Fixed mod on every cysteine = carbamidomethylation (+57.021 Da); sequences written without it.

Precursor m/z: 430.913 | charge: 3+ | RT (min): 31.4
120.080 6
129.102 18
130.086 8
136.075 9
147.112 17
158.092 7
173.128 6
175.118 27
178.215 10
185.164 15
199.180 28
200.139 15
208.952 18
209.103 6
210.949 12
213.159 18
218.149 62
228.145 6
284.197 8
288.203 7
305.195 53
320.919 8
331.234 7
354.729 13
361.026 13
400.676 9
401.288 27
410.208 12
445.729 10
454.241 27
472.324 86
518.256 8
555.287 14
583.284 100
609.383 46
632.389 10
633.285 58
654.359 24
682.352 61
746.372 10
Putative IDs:
1. RAPEEVHALLR - confident
Elemental formula: C56H95N19O16
Taxon: Homo sapiens
Measured neutral mass: 1289.717 Da
Order taken from the database: R1-A2, P3-E4
Ions assigned: y1 175.118, y2 288.203, y3 401.288, y4 472.324, y5 609.383, y5^2 305.195, y6^2 354.729, b2 228.145, b4 454.241, b5 583.284, b6 682.352, b7^2 410.208, b8^2 445.729, y1-NH3 158.092, a5 555.287, a6 654.359, HA internal 209.103

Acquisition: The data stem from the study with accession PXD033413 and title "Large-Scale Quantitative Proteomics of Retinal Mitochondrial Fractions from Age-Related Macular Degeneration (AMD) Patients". The biological material was derived from Homo sapiens. Experimental condition: material: retinal pigment epithelium, organelle-enriched fraction; clinical group: early AMD (Minnesota Grading System stage 2). Protein digestion was performed with trypsin. Acquired on Orbitrap Fusion Lumos.